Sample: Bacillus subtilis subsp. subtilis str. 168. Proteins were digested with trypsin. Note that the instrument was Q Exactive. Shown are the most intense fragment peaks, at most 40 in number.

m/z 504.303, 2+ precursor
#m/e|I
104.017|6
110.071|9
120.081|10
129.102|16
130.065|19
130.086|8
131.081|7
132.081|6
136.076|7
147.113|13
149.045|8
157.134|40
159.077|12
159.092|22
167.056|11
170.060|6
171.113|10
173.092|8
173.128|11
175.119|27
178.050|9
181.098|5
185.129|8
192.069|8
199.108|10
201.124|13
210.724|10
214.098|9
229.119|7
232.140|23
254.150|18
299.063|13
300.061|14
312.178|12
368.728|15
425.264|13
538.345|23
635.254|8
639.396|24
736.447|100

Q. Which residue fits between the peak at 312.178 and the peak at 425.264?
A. Gap: 113.086 | Match: leucine or isoleucine (L/I) | Residue mass: 113.084

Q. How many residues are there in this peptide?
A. 9 amino acid residues.

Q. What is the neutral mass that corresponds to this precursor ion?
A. Applying (m/z − 1.00728) × 2 yields 1006.591 Da.

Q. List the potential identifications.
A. ASLPTLLHR (confidence 99%)

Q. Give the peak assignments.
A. y1+ = 175.12 | y2+ = 312.18 | y3+ = 425.26 | y4+ = 538.35 | y5+ = 639.40 | y6+ = 736.45 | y6++ = 368.73 | b2+ = 159.08 | b3-H2O+ = 254.15 | a2+ = 131.08 | int. PT-CO = 171.11 | int. SL-CO = 173.13 | int. PT-H2O = 181.10 | int. PT = 199.11 | int. SL = 201.12 | imm(H) = 110.07

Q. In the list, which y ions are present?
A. y1, y2, y3, y4, y5 and y6.

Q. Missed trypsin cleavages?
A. It has none.

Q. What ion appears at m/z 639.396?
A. The ion at m/z 639.396 is y5+, corresponding to the last 5 residues (TLLHR), charge 1+.

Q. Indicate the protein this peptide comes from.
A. Deoxyguanosine kinase (dgk, P37530), residues 130 to 138.